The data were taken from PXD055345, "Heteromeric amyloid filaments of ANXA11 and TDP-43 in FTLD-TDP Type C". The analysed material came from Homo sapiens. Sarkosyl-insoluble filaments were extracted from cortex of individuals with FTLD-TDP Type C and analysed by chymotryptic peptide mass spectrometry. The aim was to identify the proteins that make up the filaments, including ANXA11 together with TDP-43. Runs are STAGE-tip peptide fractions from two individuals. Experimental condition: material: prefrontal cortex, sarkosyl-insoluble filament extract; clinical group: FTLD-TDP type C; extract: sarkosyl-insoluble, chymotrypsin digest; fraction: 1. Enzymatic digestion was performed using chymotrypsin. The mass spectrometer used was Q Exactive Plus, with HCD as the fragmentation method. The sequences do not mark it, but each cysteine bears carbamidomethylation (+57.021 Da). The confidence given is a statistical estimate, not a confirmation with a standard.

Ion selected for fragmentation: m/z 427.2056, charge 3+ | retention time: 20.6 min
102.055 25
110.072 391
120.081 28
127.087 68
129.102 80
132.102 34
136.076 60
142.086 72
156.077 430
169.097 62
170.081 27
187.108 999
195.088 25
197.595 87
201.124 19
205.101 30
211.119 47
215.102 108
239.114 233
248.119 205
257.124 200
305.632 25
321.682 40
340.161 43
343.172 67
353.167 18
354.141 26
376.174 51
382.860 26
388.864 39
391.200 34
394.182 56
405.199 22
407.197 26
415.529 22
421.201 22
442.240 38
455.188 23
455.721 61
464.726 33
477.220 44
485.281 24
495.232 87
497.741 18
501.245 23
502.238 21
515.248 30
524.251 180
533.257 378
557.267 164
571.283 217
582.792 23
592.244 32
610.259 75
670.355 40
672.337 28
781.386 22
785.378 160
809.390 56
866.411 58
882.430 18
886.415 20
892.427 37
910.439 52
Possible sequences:
  DVARDIDTHTH (99%)
Molecular formula: C52H82N18O20; Calculated monoisotopic mass: 1278.5953 Da; Precursor mass error: -0.2 ppm; From protein: ATP-dependent RNA helicase DDX42 (DDX42, Q86XP3); Taxon: Homo sapiens
Fragment annotation: {"a2": 187.108, "y1": 156.077, "imm. H": 110.072, "y9++": 533.257, "y2-H2O": 239.114, "y4++": 248.119, "y2": 257.124, "y9-H2O++": 524.251, "b5": 557.267, "b7": 785.378, "b2": 215.102, "y4": 495.232, "y3++": 197.595, "y5": 610.259, "int(ARD)": 343.172, "y3": 394.182, "y3-H2O": 376.174, "y4-H2O": 477.220, "int(THT)": 340.161, "b6": 670.355, "y10+++": 388.864, "b4": 442.240, "y5-H2O": 592.244, "int(DTH)": 354.141, "y5++": 305.632, "int(DTHT)": 455.188, "y10++": 582.792, "parent-H2O+++": 421.201, "y8++": 497.741, "y6-H2O++": 353.167}